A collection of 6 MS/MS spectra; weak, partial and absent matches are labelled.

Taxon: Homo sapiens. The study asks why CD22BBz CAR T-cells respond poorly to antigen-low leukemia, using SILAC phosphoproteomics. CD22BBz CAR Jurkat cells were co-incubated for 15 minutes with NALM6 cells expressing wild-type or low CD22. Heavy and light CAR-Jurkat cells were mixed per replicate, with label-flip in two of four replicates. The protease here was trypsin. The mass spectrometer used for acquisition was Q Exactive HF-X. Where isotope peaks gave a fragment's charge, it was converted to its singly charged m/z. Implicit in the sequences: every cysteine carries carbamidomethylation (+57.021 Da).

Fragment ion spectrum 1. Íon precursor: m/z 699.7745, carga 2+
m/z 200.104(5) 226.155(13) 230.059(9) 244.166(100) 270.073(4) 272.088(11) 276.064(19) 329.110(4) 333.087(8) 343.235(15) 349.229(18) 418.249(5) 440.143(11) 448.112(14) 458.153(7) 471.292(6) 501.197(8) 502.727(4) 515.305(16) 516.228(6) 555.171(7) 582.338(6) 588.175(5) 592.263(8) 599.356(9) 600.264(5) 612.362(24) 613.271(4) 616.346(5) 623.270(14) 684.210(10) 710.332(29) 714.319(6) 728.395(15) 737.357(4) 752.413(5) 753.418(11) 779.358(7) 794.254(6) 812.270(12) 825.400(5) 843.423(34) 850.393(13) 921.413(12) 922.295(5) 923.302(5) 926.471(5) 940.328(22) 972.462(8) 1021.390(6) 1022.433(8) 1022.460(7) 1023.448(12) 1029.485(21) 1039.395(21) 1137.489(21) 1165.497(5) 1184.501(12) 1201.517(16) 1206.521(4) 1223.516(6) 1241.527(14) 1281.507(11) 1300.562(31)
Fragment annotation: 244.166 y2, 343.235 y3, 471.292 y4, 599.356 y5, 728.395 y6, 843.423 y7, 972.462 y8, 1029.485 y9, 226.155 y2-H2O, 272.088 b3-H3PO4, 329.110 b4-H3PO4, 458.153 b5-H3PO4, 501.197 int. DEQQ
Peptide call: S[Phospho]SDGEDEQQVPK, tentative, 50%; else SS[Phospho]DGEDEQQVPK, tentative, 50%
These differ only in where the modification sits.
Taxon: Homo sapiens
Measured neutral mass: 1397.534 Da

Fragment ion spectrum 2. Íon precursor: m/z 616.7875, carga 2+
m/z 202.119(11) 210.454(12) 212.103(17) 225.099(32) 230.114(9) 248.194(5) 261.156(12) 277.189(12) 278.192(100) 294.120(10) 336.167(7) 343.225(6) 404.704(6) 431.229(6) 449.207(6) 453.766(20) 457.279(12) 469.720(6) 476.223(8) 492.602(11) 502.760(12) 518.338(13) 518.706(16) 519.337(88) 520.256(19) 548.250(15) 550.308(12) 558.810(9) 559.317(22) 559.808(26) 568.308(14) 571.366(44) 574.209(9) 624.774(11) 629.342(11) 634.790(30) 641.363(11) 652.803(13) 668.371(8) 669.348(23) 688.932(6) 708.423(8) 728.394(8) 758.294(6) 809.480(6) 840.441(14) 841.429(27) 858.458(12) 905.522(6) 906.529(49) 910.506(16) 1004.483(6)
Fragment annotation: 261.156 y2, 457.279 y4, 641.363 y6, 728.394 y7, 225.099 b2, 910.506 y9-H3PO4, 294.120 b3-H3PO4, 574.209 b5-H2O, 758.294 b7-H2O
Peptide call: SHS[Phospho]LSPSPVNK, fairly confident, 85%; else something unlisted, doubtful, 15%
Molecular formula: C49H82N15O20P
Backbone bonds with an ion: 5 of 10
Taxon: Homo sapiens
Measured neutral mass: 1231.560 Da

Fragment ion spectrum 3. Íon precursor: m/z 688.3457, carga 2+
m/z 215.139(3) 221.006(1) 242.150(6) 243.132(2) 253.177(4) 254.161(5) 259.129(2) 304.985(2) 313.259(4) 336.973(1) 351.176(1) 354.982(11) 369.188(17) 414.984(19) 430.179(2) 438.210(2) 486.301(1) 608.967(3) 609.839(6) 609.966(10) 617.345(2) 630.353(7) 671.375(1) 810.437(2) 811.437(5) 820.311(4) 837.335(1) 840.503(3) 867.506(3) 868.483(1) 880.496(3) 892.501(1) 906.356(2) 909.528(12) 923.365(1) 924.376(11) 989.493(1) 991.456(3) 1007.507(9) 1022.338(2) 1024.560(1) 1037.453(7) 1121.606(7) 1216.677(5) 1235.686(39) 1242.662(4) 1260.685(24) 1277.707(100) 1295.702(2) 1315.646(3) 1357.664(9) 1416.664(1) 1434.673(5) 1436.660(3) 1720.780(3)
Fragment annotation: 486.301 y4, 840.503 y7, 1007.507 y8, 254.161 b2, 369.188 b3, 909.528 y8-H3PO4, 989.493 y8-H2O, 1024.560 y9-H3PO4, 1121.606 y10-H3PO4, 351.176 b3-H2O, 438.210 b4-H3PO4
Peptide call: RPDS[Phospho]PTRPTLR, confident, 98%
Molecular formula: C54H95N20O20P
Backbone bonds with an ion: 4 of 10
Taxon: Homo sapiens
Measured neutral mass: 1374.677 Da

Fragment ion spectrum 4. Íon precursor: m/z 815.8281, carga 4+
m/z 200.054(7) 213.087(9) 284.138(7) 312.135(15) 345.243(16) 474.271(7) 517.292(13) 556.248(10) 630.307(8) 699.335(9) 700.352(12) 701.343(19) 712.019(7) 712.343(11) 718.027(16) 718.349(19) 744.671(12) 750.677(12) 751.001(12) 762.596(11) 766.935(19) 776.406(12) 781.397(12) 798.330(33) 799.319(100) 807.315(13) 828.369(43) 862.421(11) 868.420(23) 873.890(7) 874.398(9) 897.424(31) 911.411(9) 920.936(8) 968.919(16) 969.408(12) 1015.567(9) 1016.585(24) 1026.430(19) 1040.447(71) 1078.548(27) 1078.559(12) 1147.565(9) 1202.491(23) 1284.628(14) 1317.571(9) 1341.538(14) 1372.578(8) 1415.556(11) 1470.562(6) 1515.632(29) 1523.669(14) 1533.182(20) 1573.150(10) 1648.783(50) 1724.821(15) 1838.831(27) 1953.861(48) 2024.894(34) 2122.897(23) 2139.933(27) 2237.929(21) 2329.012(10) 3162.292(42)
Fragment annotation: 781.397 y6, 868.420 y7, 1078.548 y9, 911.411 y14++, 968.919 y15++, 1026.430 y16++, 2122.897 y17, 2237.929 y18, 630.307 b6, 1147.565 y10-H3PO4, 1284.628 y11-H3PO4, 862.421 y14-H3PO4++, 1838.831 y15-H3PO4, 1953.861 y16-H3PO4, 2024.894 y17-H3PO4, 2139.933 y18-H3PO4, 1202.491 y20-H3PO4++, 1415.556 y23-H2O++, 828.369 b8-H3PO4, 1040.447 b10-H3PO4, 556.248 b11-H3PO4++, 1341.538 b13-H3PO4, 213.087 int. PD
Peptide call: KGLNGCES[Phospho]PDADDYFEHS[Phospho]PLSEDRFSK, confident, 98%
Molecular formula: C132H196N36O55P2S
Backbone bonds with an ion: 9 of 26
Taxon: Homo sapiens
Measured neutral mass: 3259.283 Da

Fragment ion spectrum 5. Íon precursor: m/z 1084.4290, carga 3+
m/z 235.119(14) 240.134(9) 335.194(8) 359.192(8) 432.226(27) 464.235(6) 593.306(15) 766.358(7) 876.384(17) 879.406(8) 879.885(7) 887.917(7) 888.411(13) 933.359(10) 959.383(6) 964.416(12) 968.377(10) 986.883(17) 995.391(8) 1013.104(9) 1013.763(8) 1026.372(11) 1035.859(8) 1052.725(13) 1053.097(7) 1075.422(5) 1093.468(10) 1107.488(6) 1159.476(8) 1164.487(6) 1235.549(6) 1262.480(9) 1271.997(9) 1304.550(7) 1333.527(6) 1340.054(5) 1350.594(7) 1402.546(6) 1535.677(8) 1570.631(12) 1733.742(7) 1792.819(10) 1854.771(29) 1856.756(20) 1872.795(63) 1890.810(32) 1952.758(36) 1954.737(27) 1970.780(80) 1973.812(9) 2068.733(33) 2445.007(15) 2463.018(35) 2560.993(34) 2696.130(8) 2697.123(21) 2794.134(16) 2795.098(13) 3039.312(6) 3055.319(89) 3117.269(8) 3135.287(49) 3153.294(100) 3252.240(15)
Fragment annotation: 335.194 y3, 464.235 y4, 766.358 y7, 933.359 y8, 1262.480 y11, 1333.527 y12, 359.192 b4, 593.306 b6, 1107.488 b11, 1350.594 b13, 1535.677 b15, 876.384 b17++, 995.391 b19++, 964.416 y9-H3PO4, 1093.468 y10-H3PO4, 1164.487 y11-H3PO4, 1235.549 y12-H3PO4, 1402.546 y13-H3PO4, 2560.993 y24-H3PO4, 2795.098 y26-H3PO4, 240.134 b3-H2O, 1733.742 b17-H2O, 986.883 b19-NH3++
Peptide call: GSLTPHPAACDKDGQTDS[Phospho]AAEES[Phospho]SSQETSK, fairly confident, 85%; else something unlisted, doubtful, 15%
Molecular formula: C122H197N37O61P2S
Backbone bonds with an ion: 12 of 29
Taxon: Homo sapiens
Measured neutral mass: 3250.265 Da

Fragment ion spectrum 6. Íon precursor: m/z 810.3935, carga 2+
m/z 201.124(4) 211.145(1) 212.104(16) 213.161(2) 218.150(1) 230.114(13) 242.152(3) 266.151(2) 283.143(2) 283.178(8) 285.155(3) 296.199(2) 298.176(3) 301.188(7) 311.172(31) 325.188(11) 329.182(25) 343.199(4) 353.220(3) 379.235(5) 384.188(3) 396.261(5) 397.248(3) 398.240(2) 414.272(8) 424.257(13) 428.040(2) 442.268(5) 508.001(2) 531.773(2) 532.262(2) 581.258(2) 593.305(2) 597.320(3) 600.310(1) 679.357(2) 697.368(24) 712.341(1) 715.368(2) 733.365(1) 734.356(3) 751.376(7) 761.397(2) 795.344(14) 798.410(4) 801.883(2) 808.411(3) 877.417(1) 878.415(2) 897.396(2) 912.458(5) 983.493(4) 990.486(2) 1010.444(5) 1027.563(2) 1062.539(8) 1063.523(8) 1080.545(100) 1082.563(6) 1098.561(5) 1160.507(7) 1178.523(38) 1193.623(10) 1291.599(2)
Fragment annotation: 795.344 y8, 1010.444 y10, 1178.523 y12, 1291.599 y13, 230.114 b3, 329.182 b4, 442.268 b5, 600.310 y7-H3PO4, 697.368 y8-H3PO4, 798.410 y9-H3PO4, 912.458 y10-H3PO4, 983.493 y11-H3PO4, 1080.545 y12-H3PO4, 1160.507 y12-H2O, 581.258 y12-NH3++, 1193.623 y13-H3PO4, 597.320 y13-H3PO4++, 212.104 b3-H2O, 311.172 b4-H2O, 424.257 b5-H2O, 808.411 b9-NH3, 301.188 a4, 414.272 a5, 761.397 parent-H3PO4++, 801.883 parent-NH3++, 201.124 int. TV, 211.145 int. LP, 213.161 int. VL, 283.143 int. PAN, 384.188 int. PANT
Peptide call: GATVLPANTPGNVGS[Phospho]GK, confident, 99%
Molecular formula: C65H111N20O26P
Backbone bonds with an ion: 5 of 16
Taxon: Homo sapiens
Measured neutral mass: 1618.772 Da